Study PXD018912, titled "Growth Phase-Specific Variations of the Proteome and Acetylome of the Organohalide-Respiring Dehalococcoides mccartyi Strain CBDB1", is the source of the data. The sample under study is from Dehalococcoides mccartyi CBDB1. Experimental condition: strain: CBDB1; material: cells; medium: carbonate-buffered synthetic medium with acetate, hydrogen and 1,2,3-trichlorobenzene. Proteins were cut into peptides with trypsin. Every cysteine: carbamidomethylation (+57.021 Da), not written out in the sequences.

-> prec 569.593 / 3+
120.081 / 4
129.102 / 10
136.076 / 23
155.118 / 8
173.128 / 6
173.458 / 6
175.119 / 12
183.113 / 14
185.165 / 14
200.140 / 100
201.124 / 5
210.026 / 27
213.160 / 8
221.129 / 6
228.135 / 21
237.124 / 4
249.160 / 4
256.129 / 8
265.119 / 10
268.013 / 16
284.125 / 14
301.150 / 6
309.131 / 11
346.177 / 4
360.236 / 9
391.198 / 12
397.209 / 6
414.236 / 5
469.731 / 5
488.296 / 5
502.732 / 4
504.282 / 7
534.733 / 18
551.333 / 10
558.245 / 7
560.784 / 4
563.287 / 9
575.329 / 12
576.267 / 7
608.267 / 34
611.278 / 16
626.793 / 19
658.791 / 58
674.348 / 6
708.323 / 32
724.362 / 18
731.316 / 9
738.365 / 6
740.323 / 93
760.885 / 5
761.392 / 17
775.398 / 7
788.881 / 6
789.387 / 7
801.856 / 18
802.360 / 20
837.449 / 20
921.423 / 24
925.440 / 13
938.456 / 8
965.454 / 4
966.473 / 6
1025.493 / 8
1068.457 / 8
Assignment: NLYTFM(ox)CGESQGKR (confident)
Mods: oxidation on M6 | Calculated mass: 1705.7552 Da | Matched intensity: 58% | Backbone bonds with an ion: 10 of 13 | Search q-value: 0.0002 | Protein: CO-methylating acetyl-CoA synthase (codH, A0A916KM69) | Position in protein: 176-189
Fragment annotation: 175.12 -> y1, 360.24 -> y3, 488.30 -> y4, 575.33 -> y5, 761.39 -> y7, 921.42 -> y8, 1068.46 -> y9, 534.73 -> y9 2+, 608.27 -> y10 2+, 658.79 -> y11 2+, 740.32 -> y12 2+, 228.14 -> b2, 391.20 -> b3, 502.73 -> y9-CH4SO 2+, 576.27 -> y10-CH4SO 2+, 626.79 -> y11-CH4SO 2+, 708.32 -> y12-CH4SO 2+, 731.32 -> y12-H2O 2+, 200.14 -> a2, 237.12 -> internal YT-CO, 265.12 -> internal YT, 120.08 -> imm F, 136.08 -> imm Y
Likely also present: LSYTQLEER (2+), giving 201.12 -> b2, 674.35 -> y5, 775.40 -> y6, 938.46 -> y7, 1025.49 -> y8